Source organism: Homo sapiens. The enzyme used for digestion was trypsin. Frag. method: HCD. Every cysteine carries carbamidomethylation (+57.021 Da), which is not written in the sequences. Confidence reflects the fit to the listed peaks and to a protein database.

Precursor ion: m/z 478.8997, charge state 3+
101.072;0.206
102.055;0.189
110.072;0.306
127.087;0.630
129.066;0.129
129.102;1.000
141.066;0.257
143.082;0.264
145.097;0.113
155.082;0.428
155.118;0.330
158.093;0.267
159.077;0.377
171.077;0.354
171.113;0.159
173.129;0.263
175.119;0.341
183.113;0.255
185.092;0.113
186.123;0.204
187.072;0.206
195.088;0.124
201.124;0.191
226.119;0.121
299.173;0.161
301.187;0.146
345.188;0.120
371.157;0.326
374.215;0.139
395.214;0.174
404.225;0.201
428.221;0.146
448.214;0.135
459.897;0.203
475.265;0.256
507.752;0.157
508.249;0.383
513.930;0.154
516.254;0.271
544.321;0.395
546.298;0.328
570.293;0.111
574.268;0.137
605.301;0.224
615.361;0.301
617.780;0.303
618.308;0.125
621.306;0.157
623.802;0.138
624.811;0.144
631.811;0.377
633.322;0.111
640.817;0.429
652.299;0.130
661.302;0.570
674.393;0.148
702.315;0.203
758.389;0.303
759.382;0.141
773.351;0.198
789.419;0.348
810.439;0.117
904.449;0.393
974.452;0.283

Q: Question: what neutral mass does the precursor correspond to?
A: It is 1433.677 Da, since (m/z − 1.00728) × 3 gives that value.

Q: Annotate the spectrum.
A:
m/z 175.119: y1
m/z 404.225: y4
m/z 475.265: y5
m/z 546.298: y6
m/z 674.393: y7
m/z 789.419: y8
m/z 395.214: y8(2+)
m/z 904.449: y9
m/z 574.268: y11(2+)
m/z 617.780: y12(2+)
m/z 661.302: y13(2+)
m/z 201.124: b2
m/z 158.093: y1-17
m/z 507.752: y10-18(2+)
m/z 508.249: y10-17(2+)
m/z 652.299: y13-18(2+)
m/z 183.113: b2-18
m/z 173.129: a2
m/z 101.072: immonium Q

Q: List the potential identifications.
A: LSSDQN(deam)DKAASAAR
Estimated confidence: 98%
Runners-up: -

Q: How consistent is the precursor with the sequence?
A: The computed m/z is 478.8988; the error is therefore +1.8 ppm.

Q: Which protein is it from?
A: Lamin-B2 (LMNB2, Q03252), residues 291 to 304.

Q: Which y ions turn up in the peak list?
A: y1, y4, y5, y6, y7, y8, y9, y11, y12 and y13.

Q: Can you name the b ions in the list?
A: b2.